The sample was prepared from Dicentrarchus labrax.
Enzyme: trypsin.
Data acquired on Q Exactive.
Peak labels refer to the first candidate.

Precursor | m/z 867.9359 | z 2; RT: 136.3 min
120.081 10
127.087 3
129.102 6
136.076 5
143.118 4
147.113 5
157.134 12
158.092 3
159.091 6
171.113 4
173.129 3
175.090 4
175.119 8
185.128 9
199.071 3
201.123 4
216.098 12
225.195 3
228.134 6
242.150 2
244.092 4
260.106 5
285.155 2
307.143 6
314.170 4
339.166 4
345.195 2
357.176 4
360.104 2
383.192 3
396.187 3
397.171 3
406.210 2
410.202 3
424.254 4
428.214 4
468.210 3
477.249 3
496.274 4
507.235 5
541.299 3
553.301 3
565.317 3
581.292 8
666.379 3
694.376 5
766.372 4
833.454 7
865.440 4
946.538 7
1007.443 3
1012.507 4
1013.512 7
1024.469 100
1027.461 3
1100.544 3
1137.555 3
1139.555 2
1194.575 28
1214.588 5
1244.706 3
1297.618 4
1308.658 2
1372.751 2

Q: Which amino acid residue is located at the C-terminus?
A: The residue is arginine (R).

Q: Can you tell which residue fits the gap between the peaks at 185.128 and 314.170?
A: It works out to 129.042, which fits glutamate (E) (residue mass 129.043).

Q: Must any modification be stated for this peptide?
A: Yes. Modification(s): carbamidomethylation on C9.

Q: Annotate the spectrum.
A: 175.12 (y1); 507.24 (y5); 1024.47 (y9); 1137.56 (y10); 1194.58 (y11); 185.13 (b2); 314.17 (b3); 428.21 (b4); 541.30 (b5); 158.09 (y1-NH3); 1007.44 (y9-NH3); 410.20 (b4-H2O); 581.29 (b6-NH3); 694.38 (b7-NH3); 157.13 (a2); 143.12 (LG-CO internal); 171.11 (LG internal); 216.10 (EN-CO internal); 228.13 (NL internal); 244.09 (EN internal); 285.16 (NLG internal); 339.17 (LEN-H2O internal); 357.18 (LEN internal); 120.08 (imm. F)

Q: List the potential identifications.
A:
1) ALENLGIPC(+57.02)FLGGMSR, confident